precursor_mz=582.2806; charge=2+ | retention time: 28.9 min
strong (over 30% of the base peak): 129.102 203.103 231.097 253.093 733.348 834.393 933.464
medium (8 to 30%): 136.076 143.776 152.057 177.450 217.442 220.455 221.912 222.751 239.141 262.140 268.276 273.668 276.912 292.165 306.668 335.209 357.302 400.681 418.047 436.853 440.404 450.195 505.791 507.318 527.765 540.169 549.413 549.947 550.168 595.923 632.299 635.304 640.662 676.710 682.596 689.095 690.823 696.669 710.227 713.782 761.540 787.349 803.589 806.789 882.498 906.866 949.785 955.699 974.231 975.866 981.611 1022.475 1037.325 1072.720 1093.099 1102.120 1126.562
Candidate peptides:
#1 TEVTTNDVER (confidence 0.90)
Mods: none
Molecular formula: C46H78N14O21
Precursor mass error: +0.0 ppm
Matched intensity: 29%
Cleavages seen: 4 of 9
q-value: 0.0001
Protein match: Mg-protoporphyrin IX chelatase (CHLRE_12g510800v5, A8IKQ6)
Position in protein: 338-347
Taxon: Chlamydomonas reinhardtii
Order taken from the database: T1-E2, N6-R10
Identified fragments:
203.103: a2
231.097: b2
632.299: y5
733.348: y6
834.393: y7
933.464: y8

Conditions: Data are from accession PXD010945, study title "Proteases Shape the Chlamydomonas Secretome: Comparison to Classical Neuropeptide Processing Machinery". Sample species: Chlamydomonas reinhardtii. Digestion protease: trypsin. Mass spectrometer: Orbitrap Fusion.